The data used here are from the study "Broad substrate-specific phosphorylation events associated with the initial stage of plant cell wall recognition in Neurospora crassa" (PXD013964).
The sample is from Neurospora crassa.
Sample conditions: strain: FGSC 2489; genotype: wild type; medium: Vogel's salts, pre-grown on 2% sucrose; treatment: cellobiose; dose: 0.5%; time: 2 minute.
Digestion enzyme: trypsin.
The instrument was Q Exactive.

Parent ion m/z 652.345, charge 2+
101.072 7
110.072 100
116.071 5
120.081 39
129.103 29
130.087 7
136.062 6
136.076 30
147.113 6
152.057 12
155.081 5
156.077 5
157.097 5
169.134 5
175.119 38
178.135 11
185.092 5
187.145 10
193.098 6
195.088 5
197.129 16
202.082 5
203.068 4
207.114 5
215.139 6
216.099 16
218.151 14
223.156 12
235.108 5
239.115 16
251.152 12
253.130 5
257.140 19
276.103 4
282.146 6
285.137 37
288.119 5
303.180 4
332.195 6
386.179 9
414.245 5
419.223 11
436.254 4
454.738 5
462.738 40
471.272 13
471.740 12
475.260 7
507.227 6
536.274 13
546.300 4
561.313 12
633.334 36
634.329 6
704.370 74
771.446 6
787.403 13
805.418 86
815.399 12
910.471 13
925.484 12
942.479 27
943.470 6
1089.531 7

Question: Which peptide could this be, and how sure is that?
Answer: ITFHTASAAGATR
ID confidence: 99%

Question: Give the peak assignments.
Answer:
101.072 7 ?
110.072 100 imm H
116.071 5 ?
120.081 39 imm F
129.103 29 ?
130.087 7 ?
136.062 6 ?
136.076 30 ?
147.113 6 ?
152.057 12 ?
155.081 5 ?
156.077 5 ?
157.097 5 ?
169.134 5 ?
175.119 38 y1
178.135 11 ?
185.092 5 ?
187.145 10 a2
193.098 6 ?
195.088 5 ?
197.129 16 b2-H2O
202.082 5 ?
203.068 4 ?
207.114 5 ?
215.139 6 b2
216.099 16 ?
218.151 14 ?
223.156 12 ?
235.108 5 ?
239.115 16 internal HT
251.152 12 ?
253.130 5 ?
257.140 19 internal FH-CO
276.103 4 ?
282.146 6 ?
285.137 37 internal FH
288.119 5 ?
303.180 4 ?
332.195 6 ?
386.179 9 ?
414.245 5 ?
419.223 11 ?
436.254 4 ?
454.738 5 ?
462.738 40 y10-H2O^2+
471.272 13 ?
471.740 12 y10^2+
475.260 7 y5
507.227 6 ?
536.274 13 y11-H2O^2+
546.300 4 y6
561.313 12 ?
633.334 36 y7
634.329 6 ?
704.370 74 y8
771.446 6 ?
787.403 13 y9-H2O
805.418 86 y9
815.399 12 ?
910.471 13 ?
925.484 12 ?
942.479 27 y10
943.470 6 ?
1089.531 7 y11

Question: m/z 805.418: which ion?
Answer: Peak at m/z 805.418, assigned y9: the last 9 residues (TASAAGATR), charge 1+.

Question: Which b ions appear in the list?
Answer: b2.

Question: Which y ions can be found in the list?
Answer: y1, y5, y6, y7, y8, y9, y10 and y11.

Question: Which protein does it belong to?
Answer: RanBD1 domain-containing protein (NCU06644, Q1K6W4), residues 105 to 117.